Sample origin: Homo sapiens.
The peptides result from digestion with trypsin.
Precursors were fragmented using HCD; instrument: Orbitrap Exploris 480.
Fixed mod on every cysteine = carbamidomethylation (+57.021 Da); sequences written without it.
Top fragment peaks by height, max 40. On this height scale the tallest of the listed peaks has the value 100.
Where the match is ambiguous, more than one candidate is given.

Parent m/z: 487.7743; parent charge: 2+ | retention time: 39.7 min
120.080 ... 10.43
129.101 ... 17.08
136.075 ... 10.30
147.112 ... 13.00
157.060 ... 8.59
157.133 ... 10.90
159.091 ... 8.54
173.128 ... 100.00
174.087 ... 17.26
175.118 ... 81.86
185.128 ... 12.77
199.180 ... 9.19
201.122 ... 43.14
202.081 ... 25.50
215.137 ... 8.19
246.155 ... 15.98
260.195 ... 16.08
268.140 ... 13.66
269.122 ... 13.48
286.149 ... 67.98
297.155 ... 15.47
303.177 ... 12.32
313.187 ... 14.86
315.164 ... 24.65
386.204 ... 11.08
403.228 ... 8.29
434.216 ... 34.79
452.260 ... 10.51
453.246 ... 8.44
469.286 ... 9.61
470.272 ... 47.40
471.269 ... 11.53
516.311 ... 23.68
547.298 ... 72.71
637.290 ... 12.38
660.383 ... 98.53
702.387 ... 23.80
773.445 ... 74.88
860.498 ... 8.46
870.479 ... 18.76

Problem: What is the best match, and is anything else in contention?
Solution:
  NSLLLMQR: confident

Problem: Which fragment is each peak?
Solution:
m/z 175.118: y1
m/z 303.177: y2
m/z 434.216: y3
m/z 547.298: y4
m/z 660.383: y5
m/z 860.498: y7
m/z 202.081: b2
m/z 315.164: b3
m/z 286.149: y2-NH3
m/z 297.155: b3-H2O
m/z 174.087: a2
m/z 173.128: internal-SL-CO
m/z 201.122: internal-SL

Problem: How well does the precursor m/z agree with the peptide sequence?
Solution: Calc. m/z 487.7762, error -3.9 ppm.

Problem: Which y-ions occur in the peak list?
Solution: y1, y2, y3, y4, y5 and y7.

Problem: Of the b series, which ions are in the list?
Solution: b2 and b3.